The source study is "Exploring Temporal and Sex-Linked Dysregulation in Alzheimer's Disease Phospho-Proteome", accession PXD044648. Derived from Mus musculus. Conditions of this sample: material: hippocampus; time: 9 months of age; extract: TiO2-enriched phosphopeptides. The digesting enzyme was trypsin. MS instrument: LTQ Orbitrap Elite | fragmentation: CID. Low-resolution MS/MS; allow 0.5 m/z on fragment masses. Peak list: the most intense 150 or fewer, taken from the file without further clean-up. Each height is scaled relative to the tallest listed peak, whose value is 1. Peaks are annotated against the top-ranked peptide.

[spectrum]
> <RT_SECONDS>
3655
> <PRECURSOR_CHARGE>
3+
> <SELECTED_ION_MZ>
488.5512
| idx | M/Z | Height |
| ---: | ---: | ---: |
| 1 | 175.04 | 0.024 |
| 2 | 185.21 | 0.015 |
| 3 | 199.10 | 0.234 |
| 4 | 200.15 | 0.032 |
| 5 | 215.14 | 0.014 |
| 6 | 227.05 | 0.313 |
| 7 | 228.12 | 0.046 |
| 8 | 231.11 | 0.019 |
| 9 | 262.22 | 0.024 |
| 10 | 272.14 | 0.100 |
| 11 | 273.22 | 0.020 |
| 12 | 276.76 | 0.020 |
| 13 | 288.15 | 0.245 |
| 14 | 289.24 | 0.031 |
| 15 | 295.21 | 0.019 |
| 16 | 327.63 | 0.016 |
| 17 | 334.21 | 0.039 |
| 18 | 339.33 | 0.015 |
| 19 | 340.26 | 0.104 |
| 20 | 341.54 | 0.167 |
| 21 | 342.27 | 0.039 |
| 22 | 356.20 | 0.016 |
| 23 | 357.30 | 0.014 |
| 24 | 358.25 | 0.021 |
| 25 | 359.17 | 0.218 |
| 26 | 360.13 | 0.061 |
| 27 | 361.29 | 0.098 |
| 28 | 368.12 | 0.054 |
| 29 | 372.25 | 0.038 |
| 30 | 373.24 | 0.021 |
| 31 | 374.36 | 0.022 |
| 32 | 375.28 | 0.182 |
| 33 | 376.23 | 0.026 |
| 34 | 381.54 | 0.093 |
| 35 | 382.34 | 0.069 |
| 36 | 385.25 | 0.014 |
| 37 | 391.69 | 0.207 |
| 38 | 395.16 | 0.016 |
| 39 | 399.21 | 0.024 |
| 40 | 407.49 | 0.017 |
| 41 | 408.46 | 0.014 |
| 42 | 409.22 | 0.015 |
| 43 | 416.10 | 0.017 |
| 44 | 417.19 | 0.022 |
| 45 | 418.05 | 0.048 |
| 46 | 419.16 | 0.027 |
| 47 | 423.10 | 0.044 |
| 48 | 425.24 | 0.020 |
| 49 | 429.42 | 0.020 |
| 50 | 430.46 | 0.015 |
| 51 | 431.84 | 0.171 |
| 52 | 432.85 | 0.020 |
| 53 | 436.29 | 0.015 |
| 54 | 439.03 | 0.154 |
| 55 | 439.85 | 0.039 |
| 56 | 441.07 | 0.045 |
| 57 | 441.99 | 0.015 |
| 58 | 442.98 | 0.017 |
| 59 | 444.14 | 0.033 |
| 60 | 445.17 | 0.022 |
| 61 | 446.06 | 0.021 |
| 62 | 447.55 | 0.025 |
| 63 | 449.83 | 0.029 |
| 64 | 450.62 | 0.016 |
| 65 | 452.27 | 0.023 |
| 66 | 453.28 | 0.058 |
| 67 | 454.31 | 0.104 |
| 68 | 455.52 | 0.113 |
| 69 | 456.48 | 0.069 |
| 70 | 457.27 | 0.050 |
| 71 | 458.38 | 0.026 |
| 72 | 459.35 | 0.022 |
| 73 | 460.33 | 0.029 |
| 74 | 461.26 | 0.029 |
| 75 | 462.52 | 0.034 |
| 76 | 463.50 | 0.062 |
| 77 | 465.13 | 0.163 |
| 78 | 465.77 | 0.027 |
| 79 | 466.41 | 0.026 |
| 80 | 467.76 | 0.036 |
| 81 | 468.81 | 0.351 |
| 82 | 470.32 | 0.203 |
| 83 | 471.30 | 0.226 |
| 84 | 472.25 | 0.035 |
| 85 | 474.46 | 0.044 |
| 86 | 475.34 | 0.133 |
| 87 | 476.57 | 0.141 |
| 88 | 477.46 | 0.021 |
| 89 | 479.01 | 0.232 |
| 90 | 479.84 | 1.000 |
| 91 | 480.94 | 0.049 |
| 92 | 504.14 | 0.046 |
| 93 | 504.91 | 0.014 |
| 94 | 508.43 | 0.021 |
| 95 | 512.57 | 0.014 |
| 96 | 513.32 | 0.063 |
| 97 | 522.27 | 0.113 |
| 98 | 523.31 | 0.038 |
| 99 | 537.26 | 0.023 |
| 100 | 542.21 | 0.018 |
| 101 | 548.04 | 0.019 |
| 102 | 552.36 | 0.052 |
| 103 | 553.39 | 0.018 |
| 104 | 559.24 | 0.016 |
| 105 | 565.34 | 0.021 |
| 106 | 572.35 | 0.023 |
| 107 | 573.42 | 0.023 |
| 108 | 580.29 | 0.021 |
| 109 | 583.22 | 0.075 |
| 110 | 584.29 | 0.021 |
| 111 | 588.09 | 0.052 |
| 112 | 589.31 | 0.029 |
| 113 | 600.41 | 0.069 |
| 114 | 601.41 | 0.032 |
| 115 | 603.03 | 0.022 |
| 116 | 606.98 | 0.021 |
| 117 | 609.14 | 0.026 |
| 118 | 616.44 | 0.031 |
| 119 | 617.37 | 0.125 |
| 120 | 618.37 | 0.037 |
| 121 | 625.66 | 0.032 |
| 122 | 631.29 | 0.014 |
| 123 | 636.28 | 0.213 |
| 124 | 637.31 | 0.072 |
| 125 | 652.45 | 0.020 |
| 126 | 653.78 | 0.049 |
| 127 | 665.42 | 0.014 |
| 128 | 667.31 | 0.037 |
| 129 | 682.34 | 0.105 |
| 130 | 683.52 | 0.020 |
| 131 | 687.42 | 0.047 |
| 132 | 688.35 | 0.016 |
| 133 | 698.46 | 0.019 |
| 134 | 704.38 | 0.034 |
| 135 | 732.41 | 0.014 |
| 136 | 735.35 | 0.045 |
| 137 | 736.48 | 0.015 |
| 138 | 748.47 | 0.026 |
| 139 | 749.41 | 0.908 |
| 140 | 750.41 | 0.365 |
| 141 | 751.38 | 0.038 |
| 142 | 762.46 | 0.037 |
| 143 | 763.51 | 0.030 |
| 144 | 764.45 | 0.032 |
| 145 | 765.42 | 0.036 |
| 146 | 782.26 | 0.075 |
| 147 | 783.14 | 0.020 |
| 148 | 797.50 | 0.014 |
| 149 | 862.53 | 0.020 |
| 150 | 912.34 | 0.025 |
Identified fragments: 272.14 is y2, 439.03 is y3, 552.36 is y4, 667.31 is y5, 782.26 is y6, 391.69 is y6++, 470.32 is b4, 682.34 is b6, 454.31 is y4-H3PO4, 227.05 is b2-NH3, 636.28 is b11-H2O++, 439.85 is y3 isotope, 553.39 is y4 isotope, 683.52 is b6 isotope, 783.14 is y6 isotope
Candidates:
1. ENPELVDDLS[Phospho]PR (prob. 99%)
Modifications: phosphorylation on S10; Calculated monoisotopic mass: 1462.6341 Da; Matched intensity: 16%; Backbone bonds with an ion: 6 of 11; From protein: Protein piccolo (Pclo, Q9QYX7); Species: Mus musculus; Precursor neutral mass: 1462.632 Da; Stretches of unproven order: E1-E4, L5-V6, P11-R12